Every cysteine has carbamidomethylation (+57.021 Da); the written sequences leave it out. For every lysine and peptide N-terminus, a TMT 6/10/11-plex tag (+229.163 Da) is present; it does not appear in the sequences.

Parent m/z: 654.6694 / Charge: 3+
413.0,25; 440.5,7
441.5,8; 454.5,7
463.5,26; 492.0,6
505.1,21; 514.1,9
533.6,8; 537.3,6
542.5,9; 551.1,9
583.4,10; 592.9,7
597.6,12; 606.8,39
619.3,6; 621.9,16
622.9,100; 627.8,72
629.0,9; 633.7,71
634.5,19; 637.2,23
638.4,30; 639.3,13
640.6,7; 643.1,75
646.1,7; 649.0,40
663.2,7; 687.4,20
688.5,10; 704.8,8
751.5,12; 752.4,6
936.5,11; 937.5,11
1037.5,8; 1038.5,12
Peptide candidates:
#1 TNLEHTTGQLTTM(+15.99)NR: confident, 99%
Explained intensity: 38% | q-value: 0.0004
Fragment annotation: b5 2+ 413.0, y7 2+ 440.5, b6 2+ 463.5, b7-H2O 2+ 505.1, b7 2+ 514.1, b8-H2O 2+ 533.6, y4 537.3, b8 2+ 542.5, b9-H2O 2+ 597.6, b9 2+ 606.8, y5 or y11 2+ 638.4, prec-H2O 3+ 649.0, b10 2+ 663.2, b4 687.4, b4 iso1 688.5, y6 751.5, y6 iso1 752.4, y8 936.5, y9 1037.5

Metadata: The sample was sourced from Homo sapiens. Sample conditions: run type: fraction series; strain: Jurkat; material: cells; health: T-cell acute lymphoblastic leukemia cell line; time: 4 hours; tmt channels: vehicle (DMSO) x3, ALV1 1 µM, ALV2 1 µM; fraction: 10. Proteolytic enzyme: trypsin. Tandem mass spectra were obtained on Orbitrap Fusion Lumos by means of CID fragmentation. Fragment m/z values are accurate only to about 0.5.